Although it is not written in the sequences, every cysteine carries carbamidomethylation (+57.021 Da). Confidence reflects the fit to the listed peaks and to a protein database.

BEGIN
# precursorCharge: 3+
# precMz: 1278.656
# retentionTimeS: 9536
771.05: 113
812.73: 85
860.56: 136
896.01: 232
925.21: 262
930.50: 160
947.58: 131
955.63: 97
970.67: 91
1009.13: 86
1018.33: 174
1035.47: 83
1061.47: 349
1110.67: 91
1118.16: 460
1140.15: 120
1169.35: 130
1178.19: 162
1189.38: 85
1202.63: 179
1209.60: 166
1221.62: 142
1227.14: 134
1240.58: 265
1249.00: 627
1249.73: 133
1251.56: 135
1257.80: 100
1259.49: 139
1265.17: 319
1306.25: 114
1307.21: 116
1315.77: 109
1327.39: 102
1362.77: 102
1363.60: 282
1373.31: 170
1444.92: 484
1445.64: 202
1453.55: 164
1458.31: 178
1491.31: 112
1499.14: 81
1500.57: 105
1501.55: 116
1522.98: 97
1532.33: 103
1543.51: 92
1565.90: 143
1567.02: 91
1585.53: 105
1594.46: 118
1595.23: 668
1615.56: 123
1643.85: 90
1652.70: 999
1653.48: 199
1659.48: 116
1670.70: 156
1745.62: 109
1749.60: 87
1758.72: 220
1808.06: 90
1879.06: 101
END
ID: [+43.0058]-IFDIDGNEYIDYVLSWGPLILGHTNDRVVESLK (very low, 30%); alternatively none of these (moderate, 70%)
Precursor neutral mass: 3832.946 Da
Fragment matches: 896.01 (y16 2+); 947.58 (b8); 1061.47 (y19 2+); 1240.58 (b21 2+); 1249.00 (y22 2+); 1306.25 (y23 2+); 1362.77 (y24 2+); 1445.64 (b25 2+); 1501.55 (b12); 1565.90 (y27 2+); 1594.46 (y28 2+)

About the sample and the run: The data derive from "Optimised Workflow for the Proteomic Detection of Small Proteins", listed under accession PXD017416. Organism of origin: Bacillus subtilis subsp. subtilis str. 168. Recorded for this sample: strain: 168 trp+; material: cells; extract: Lys-C digest; method: LTQ Orbitrap Elite, CID. MS2 fragmentation method: CID. Fragment masses are of low resolution, good to about 0.5 m/z.